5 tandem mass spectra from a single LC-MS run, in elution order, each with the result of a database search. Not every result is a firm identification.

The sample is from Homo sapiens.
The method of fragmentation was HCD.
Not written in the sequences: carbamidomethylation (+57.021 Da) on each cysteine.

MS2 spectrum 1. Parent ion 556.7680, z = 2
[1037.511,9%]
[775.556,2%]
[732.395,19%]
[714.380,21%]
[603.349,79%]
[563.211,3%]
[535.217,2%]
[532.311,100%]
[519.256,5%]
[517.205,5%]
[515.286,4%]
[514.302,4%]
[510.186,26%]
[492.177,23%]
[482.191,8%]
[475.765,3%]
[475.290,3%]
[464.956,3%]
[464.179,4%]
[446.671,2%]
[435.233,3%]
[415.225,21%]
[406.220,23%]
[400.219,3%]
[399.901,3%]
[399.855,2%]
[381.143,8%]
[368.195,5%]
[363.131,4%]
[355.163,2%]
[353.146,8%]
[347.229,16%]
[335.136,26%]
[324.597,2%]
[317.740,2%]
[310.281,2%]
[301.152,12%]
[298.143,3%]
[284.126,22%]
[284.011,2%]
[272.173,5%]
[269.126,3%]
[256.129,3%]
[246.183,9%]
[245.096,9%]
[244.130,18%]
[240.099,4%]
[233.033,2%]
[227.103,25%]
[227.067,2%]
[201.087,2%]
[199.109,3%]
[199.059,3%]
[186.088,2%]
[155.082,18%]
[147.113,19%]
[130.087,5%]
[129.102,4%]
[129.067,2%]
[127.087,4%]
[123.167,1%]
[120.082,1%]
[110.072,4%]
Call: (-17.03)-QDGPEAGQTVK (almost certain)
PTMs: cyclisation to pyroglutamate on the N-terminus
What each peak is:
[1037.511,9%] = ?
[775.556,2%] = ?
[732.395,19%] = y7
[714.380,21%] = y7-H2O
[603.349,79%] = y6
[563.211,3%] = b6-H2O
[535.217,2%] = ?
[532.311,100%] = y5
[519.256,5%] = ?
[517.205,5%] = ?
[515.286,4%] = y5-NH3
[514.302,4%] = y5-H2O
[510.186,26%] = b5
[492.177,23%] = b5-H2O
[482.191,8%] = a5
[475.765,3%] = ?
[475.290,3%] = y4
[464.956,3%] = ?
[464.179,4%] = ?
[446.671,2%] = ?
[435.233,3%] = ?
[415.225,21%] = y8++
[406.220,23%] = y8-H2O++
[400.219,3%] = ?
[399.901,3%] = ?
[399.855,2%] = ?
[381.143,8%] = b4
[368.195,5%] = ?
[363.131,4%] = b4-H2O
[355.163,2%] = int. GPEA
[353.146,8%] = a4
[347.229,16%] = y3
[335.136,26%] = ?
[324.597,2%] = ?
[317.740,2%] = ?
[310.281,2%] = ?
[301.152,12%] = ?
[298.143,3%] = int. PEA
[284.126,22%] = int. GPE
[284.011,2%] = ?
[272.173,5%] = ?
[269.126,3%] = ?
[256.129,3%] = ?
[246.183,9%] = y2
[245.096,9%] = ?
[244.130,18%] = ?
[240.099,4%] = ?
[233.033,2%] = ?
[227.103,25%] = int. PE
[227.067,2%] = b2
[201.087,2%] = int. EA
[199.109,3%] = int. PE-CO
[199.059,3%] = ?
[186.088,2%] = int. GQ
[155.082,18%] = int. GP
[147.113,19%] = y1
[130.087,5%] = y1-NH3
[129.102,4%] = y1-H2O
[129.067,2%] = int. AG
[127.087,4%] = int. GP-CO
[123.167,1%] = ?
[120.082,1%] = ?
[110.072,4%] = ?

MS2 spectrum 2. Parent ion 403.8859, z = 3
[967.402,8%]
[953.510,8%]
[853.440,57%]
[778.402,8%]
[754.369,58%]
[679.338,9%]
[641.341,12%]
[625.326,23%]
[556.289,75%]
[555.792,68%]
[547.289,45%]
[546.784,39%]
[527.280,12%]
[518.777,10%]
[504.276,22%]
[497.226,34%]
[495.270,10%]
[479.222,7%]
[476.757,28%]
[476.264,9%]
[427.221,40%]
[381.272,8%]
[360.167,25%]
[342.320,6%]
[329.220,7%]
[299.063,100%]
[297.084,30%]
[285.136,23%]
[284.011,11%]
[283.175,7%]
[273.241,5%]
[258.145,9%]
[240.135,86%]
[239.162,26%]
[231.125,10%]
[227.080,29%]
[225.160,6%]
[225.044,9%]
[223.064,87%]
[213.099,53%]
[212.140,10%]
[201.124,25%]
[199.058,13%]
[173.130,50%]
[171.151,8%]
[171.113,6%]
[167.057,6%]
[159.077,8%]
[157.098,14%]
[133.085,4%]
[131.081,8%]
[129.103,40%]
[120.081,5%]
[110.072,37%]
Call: VGTVVEKHFHG (almost certain)
PTMs: none
What each peak is:
[967.402,8%] = ?
[953.510,8%] = ?
[853.440,57%] = y7
[778.402,8%] = ?
[754.369,58%] = y6
[679.338,9%] = ?
[641.341,12%] = ?
[625.326,23%] = y5
[556.289,75%] = y10++ 13C
[555.792,68%] = y10++
[547.289,45%] = y10-H2O++ 13C
[546.784,39%] = y10-H2O++
[527.280,12%] = y9++
[518.777,10%] = ?
[504.276,22%] = ?
[497.226,34%] = y4
[495.270,10%] = ?
[479.222,7%] = ?
[476.757,28%] = y8++
[476.264,9%] = ?
[427.221,40%] = y7++
[381.272,8%] = ?
[360.167,25%] = y3
[342.320,6%] = ?
[329.220,7%] = ?
[299.063,100%] = ?
[297.084,30%] = ?
[285.136,23%] = int. HF
[284.011,11%] = ?
[283.175,7%] = ?
[273.241,5%] = ?
[258.145,9%] = b3
[240.135,86%] = b3-H2O
[239.162,26%] = ?
[231.125,10%] = ?
[227.080,29%] = ?
[225.160,6%] = ?
[225.044,9%] = ?
[223.064,87%] = ?
[213.099,53%] = y2
[212.140,10%] = ?
[201.124,25%] = int. TV
[199.058,13%] = ?
[173.130,50%] = int. TV-CO
[171.151,8%] = ?
[171.113,6%] = ?
[167.057,6%] = ?
[159.077,8%] = int. GT
[157.098,14%] = b2
[133.085,4%] = ?
[131.081,8%] = int. GT-CO
[129.103,40%] = a2
[120.081,5%] = imm(F)
[110.072,37%] = imm(H)

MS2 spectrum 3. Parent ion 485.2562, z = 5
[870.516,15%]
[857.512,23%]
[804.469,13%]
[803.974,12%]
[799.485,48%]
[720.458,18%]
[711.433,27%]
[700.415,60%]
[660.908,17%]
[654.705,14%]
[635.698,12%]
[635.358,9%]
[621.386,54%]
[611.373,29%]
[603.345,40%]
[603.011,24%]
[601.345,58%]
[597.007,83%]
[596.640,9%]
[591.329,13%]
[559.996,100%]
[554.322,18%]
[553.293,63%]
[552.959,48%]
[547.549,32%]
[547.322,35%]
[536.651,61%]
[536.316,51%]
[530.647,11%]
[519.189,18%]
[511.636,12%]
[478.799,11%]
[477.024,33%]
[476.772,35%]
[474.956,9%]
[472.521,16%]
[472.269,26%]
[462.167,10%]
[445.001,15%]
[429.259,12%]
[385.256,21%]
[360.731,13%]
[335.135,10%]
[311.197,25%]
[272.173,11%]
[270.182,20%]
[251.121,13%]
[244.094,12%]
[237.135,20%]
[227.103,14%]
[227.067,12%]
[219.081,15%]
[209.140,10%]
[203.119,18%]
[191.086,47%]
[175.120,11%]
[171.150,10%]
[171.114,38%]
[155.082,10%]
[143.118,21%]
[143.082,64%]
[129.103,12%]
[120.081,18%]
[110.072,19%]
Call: SMQDGPEAGQTVKHVHVHVLPR (almost certain)
PTMs: none
What each peak is:
[870.516,15%] = ?
[857.512,23%] = y7
[804.469,13%] = y14++ 13C
[803.974,12%] = y14++
[799.485,48%] = ?
[720.458,18%] = y6
[711.433,27%] = y12++
[700.415,60%] = ?
[660.908,17%] = y11++
[654.705,14%] = ?
[635.698,12%] = y17+++ 13C
[635.358,9%] = y17+++
[621.386,54%] = y5
[611.373,29%] = y10++
[603.345,40%] = y16+++ 13C
[603.011,24%] = y16+++
[601.345,58%] = ?
[597.007,83%] = ?
[596.640,9%] = ?
[591.329,13%] = ?
[559.996,100%] = y15+++
[554.322,18%] = ?
[553.293,63%] = ?
[552.959,48%] = ?
[547.549,32%] = ?
[547.322,35%] = y9++
[536.651,61%] = y14+++ 13C
[536.316,51%] = y14+++
[530.647,11%] = ?
[519.189,18%] = b5
[511.636,12%] = ?
[478.799,11%] = y8++
[477.024,33%] = ?
[476.772,35%] = ?
[474.956,9%] = ?
[472.521,16%] = ?
[472.269,26%] = ?
[462.167,10%] = b4
[445.001,15%] = ?
[429.259,12%] = y7++
[385.256,21%] = y3
[360.731,13%] = y6++
[335.135,10%] = ?
[311.197,25%] = y5++
[272.173,11%] = y2
[270.182,20%] = ?
[251.121,13%] = ?
[244.094,12%] = ?
[237.135,20%] = ?
[227.103,14%] = ?
[227.067,12%] = ?
[219.081,15%] = b2
[209.140,10%] = ?
[203.119,18%] = ?
[191.086,47%] = a2
[175.120,11%] = y1
[171.150,10%] = ?
[171.114,38%] = ?
[155.082,10%] = ?
[143.118,21%] = ?
[143.082,64%] = ?
[129.103,12%] = ?
[120.081,18%] = ?
[110.072,19%] = imm(H)

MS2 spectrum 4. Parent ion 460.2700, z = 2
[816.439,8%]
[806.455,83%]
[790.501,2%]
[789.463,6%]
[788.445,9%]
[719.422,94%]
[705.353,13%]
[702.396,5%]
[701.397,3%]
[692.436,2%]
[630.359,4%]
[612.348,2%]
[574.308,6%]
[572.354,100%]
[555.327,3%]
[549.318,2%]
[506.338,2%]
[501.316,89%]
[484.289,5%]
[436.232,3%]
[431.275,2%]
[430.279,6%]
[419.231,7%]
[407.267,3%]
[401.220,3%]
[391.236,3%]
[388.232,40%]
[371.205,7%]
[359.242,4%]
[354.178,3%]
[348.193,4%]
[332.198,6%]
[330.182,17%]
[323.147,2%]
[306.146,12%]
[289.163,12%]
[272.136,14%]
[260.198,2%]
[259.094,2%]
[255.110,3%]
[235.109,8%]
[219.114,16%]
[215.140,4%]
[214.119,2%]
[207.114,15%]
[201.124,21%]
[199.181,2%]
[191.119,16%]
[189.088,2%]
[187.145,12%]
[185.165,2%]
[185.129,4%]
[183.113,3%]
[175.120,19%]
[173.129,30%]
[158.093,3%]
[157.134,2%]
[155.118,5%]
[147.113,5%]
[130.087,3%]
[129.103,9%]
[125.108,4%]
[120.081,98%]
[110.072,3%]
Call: LSFALVNR (highly likely)
PTMs: none
What each peak is:
[816.439,8%] = ?
[806.455,83%] = y7
[790.501,2%] = ?
[789.463,6%] = ?
[788.445,9%] = y7-H2O
[719.422,94%] = y6
[705.353,13%] = ?
[702.396,5%] = y6-NH3
[701.397,3%] = ?
[692.436,2%] = ?
[630.359,4%] = ?
[612.348,2%] = ?
[574.308,6%] = ?
[572.354,100%] = y5
[555.327,3%] = y5-NH3
[549.318,2%] = ?
[506.338,2%] = ?
[501.316,89%] = y4
[484.289,5%] = y4-NH3
[436.232,3%] = ?
[431.275,2%] = ?
[430.279,6%] = ?
[419.231,7%] = b4
[407.267,3%] = ?
[401.220,3%] = b4-H2O
[391.236,3%] = a4
[388.232,40%] = y3
[371.205,7%] = y3-NH3
[359.242,4%] = ?
[354.178,3%] = ?
[348.193,4%] = b3
[332.198,6%] = int. FAL
[330.182,17%] = b3-H2O
[323.147,2%] = ?
[306.146,12%] = int. SFA
[289.163,12%] = y2
[272.136,14%] = y2-NH3
[260.198,2%] = ?
[259.094,2%] = ?
[255.110,3%] = ?
[235.109,8%] = int. SF
[219.114,16%] = int. FA
[215.140,4%] = ?
[214.119,2%] = int. VN
[207.114,15%] = int. SF-CO
[201.124,21%] = b2
[199.181,2%] = ?
[191.119,16%] = int. FA-CO
[189.088,2%] = ?
[187.145,12%] = ?
[185.165,2%] = ?
[185.129,4%] = int. AL
[183.113,3%] = b2-H2O
[175.120,19%] = y1
[173.129,30%] = a2
[158.093,3%] = y1-NH3
[157.134,2%] = int. AL-CO
[155.118,5%] = ?
[147.113,5%] = ?
[130.087,3%] = ?
[129.103,9%] = ?
[125.108,4%] = ?
[120.081,98%] = imm(F)
[110.072,3%] = ?

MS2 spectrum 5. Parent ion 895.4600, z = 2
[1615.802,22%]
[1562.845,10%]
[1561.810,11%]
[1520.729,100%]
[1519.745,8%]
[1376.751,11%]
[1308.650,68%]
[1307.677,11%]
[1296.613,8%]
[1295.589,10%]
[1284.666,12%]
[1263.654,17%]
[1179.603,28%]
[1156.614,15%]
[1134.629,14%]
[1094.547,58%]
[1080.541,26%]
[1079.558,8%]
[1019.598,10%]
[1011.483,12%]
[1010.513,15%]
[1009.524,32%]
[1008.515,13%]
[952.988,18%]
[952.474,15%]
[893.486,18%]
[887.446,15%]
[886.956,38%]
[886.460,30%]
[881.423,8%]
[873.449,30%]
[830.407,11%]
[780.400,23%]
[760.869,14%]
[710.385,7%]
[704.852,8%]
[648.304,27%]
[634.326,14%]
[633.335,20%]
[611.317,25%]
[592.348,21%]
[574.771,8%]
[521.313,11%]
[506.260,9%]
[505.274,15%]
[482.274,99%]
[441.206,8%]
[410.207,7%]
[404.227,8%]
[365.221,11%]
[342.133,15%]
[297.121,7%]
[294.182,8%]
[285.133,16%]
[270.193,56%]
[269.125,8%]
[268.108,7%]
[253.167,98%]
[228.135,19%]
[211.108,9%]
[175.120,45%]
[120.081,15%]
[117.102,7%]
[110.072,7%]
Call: LRPDEVADLFQTTQ(+0.98)R (more likely than not) / LRPDEVADLFQ(+0.98)TTQR (less likely)
These differ only in where the modification sits.
What each peak is for the first candidate:
[1615.802,22%] = b14
[1562.845,10%] = ?
[1561.810,11%] = ?
[1520.729,100%] = y13
[1519.745,8%] = ?
[1376.751,11%] = ?
[1308.650,68%] = y11
[1307.677,11%] = ?
[1296.613,8%] = ?
[1295.589,10%] = ?
[1284.666,12%] = b11
[1263.654,17%] = ?
[1179.603,28%] = y10
[1156.614,15%] = b10
[1134.629,14%] = ?
[1094.547,58%] = ?
[1080.541,26%] = y9
[1079.558,8%] = ?
[1019.598,10%] = ?
[1011.483,12%] = ?
[1010.513,15%] = ?
[1009.524,32%] = ?
[1008.515,13%] = ?
[952.988,18%] = ?
[952.474,15%] = ?
[893.486,18%] = ?
[887.446,15%] = ?
[886.956,38%] = parent-NH3++
[886.460,30%] = parent-H2O++
[881.423,8%] = ?
[873.449,30%] = ?
[830.407,11%] = y14-NH3++
[780.400,23%] = ?
[760.869,14%] = y13++
[710.385,7%] = b6
[704.852,8%] = ?
[648.304,27%] = ?
[634.326,14%] = ?
[633.335,20%] = ?
[611.317,25%] = b5
[592.348,21%] = ?
[574.771,8%] = ?
[521.313,11%] = ?
[506.260,9%] = y4
[505.274,15%] = b9++
[482.274,99%] = b4
[441.206,8%] = ?
[410.207,7%] = ?
[404.227,8%] = ?
[365.221,11%] = ?
[342.133,15%] = int. PDE
[297.121,7%] = ?
[294.182,8%] = ?
[285.133,16%] = ?
[270.193,56%] = b2
[269.125,8%] = ?
[268.108,7%] = ?
[253.167,98%] = b2-NH3
[228.135,19%] = ?
[211.108,9%] = ?
[175.120,45%] = y1
[120.081,15%] = imm(F)
[117.102,7%] = ?
[110.072,7%] = ?